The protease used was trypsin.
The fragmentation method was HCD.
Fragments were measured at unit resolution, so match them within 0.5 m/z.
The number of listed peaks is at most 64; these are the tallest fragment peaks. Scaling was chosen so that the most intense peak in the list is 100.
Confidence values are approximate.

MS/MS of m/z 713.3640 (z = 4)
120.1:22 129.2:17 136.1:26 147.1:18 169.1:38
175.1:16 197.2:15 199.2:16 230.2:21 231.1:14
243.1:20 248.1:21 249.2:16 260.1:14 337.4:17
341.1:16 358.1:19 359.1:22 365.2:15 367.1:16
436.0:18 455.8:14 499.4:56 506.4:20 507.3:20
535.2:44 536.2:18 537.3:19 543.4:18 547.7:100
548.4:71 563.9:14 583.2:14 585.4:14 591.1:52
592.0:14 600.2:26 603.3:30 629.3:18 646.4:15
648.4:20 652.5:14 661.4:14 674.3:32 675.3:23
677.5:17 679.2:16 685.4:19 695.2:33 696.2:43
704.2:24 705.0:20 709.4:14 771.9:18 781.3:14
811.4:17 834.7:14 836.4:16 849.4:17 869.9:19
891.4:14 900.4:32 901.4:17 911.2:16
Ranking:
* VPPLQPM[Oxidation]GPTC[Carbamidomethyl]PTPAPVPPPEAPSPFR (90%)
Modified residues: oxidation on M7 and carbamidomethylation on C11; Mass error: +0.9 ppm; Bond coverage: 9 of 26; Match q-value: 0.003; Measured neutral mass: 2849.427 Da; Order not fixed by the main ion series: V1-Q5, P6-G8, P9-V17, P20-E21, S24-F26
Matched peaks:
120.1:22 [immonium F] 129.2:17 [?] 136.1:26 [?] 147.1:18 [?] 169.1:38 [a2]
175.1:16 [y1] 197.2:15 [?] 199.2:16 [?] 230.2:21 [?] 231.1:14 [?]
243.1:20 [?] 248.1:21 [?] 249.2:16 [?] 260.1:14 [?] 337.4:17 [?]
341.1:16 [?] 358.1:19 [?] 359.1:22 [?] 365.2:15 [?] 367.1:16 [?]
436.0:18 [?] 455.8:14 [?] 499.4:56 [y9++] 506.4:20 [y4] 507.3:20 [?]
535.2:44 [b5] 536.2:18 [b5 iso1] 537.3:19 [?] 543.4:18 [?] 547.7:100 [y10++]
548.4:71 [?] 563.9:14 [?] 583.2:14 [?] 585.4:14 [?] 591.1:52 [?]
592.0:14 [?] 600.2:26 [?] 603.3:30 [y5] 629.3:18 [?] 646.4:15 [?]
648.4:20 [?] 652.5:14 [?] 661.4:14 [?] 674.3:32 [y6] 675.3:23 [?]
677.5:17 [?] 679.2:16 [?] 685.4:19 [?] 695.2:33 [?] 696.2:43 [?]
704.2:24 [?] 705.0:20 [?] 709.4:14 [?] 771.9:18 [?] 781.3:14 [?]
811.4:17 [?] 834.7:14 [?] 836.4:16 [b8] 849.4:17 [?] 869.9:19 [?]
891.4:14 [?] 900.4:32 [y8] 901.4:17 [y8 iso1] 911.2:16 [?]